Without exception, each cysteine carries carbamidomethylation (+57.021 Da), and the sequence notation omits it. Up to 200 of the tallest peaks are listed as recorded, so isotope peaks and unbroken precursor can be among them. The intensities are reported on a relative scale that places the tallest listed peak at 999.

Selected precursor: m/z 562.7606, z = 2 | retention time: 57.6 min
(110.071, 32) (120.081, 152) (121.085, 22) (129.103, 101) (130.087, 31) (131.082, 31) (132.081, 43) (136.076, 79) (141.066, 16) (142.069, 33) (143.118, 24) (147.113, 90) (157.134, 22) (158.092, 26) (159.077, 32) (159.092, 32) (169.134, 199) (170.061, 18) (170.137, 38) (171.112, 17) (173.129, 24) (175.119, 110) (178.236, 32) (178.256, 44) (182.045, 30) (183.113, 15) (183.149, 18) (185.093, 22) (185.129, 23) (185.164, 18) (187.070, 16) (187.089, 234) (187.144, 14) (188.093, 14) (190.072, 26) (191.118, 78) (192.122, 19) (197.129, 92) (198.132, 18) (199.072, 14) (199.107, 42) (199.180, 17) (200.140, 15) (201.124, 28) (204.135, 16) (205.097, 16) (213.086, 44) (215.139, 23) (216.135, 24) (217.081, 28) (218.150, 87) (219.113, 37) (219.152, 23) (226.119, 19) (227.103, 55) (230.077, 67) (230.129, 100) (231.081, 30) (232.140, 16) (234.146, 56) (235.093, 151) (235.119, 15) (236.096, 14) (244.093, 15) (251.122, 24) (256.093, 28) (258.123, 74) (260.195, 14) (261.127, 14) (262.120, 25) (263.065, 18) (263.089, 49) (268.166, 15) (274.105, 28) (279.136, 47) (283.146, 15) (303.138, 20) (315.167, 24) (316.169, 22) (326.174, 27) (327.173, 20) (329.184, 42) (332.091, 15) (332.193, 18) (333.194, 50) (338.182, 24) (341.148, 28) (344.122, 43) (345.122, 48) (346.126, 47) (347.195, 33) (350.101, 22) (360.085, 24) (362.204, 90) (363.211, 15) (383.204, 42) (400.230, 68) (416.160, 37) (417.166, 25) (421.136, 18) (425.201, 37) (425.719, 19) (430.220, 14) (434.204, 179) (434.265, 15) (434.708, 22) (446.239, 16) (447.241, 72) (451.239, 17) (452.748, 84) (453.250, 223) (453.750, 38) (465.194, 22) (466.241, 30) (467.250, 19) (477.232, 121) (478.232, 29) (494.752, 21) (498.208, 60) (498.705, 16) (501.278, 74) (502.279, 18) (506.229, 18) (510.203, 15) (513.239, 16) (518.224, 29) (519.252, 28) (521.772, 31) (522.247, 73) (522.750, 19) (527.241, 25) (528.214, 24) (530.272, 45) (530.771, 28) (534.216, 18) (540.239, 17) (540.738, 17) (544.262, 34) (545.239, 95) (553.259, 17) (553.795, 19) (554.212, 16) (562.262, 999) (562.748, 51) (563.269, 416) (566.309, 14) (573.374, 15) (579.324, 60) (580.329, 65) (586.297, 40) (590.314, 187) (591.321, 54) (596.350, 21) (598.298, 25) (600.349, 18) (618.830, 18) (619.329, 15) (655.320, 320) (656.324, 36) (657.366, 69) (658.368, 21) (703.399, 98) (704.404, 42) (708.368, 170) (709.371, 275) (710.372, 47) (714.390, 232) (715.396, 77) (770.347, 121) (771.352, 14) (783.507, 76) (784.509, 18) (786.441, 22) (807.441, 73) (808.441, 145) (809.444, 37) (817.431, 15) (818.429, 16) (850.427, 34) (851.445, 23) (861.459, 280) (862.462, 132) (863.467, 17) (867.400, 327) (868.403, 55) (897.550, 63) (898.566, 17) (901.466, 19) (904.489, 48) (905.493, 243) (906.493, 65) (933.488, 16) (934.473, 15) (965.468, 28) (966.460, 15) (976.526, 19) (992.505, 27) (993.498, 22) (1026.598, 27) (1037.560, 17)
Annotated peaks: y1 +R = 175.119, y2 +Y = 338.182, y4 +PY = 598.298, y5 +G = 655.320, y6 +D = 770.347, y7 +P = 867.400, y7++ = 434.204, y8++ +W = 527.241, b2 +AW = 258.123, y1-NH3 = 158.092, y7-H2O++ = 425.201, a2 = 230.129, immonium Y = 136.076, immonium W = 159.092, y7++ 13C = 434.708, y5 13C = 656.324, y6 13C = 771.352, y7 13C = 868.403
Assignment: AWPDGPYYR (0.99)
Error: -1.8 ppm | Share of listed intensity explained: 14% | Bond coverage: 7 of 8 | From protein: tRNA pseudouridine synthase B (truB, Q2RJM2) | Protein positions: 155-163 | Order not fixed by the main ion series: P6-Y7
Looks chimeric with: FAPVELQYR, charge 2, m/z 561.80; its peaks: b2 = 219.113, y3 = 466.241, y4 = 579.324, b6 = 657.366, y5 = 708.368, y6 = 807.441, y7 = 904.489

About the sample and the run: In terms of species, the sample is from Moorella thermoacetica ATCC 39073. Experimental condition: strain: ATCC 39073. Proteins were subjected to digestion with trypsin. Fragmentation: HCD; instrument: Orbitrap Fusion Lumos.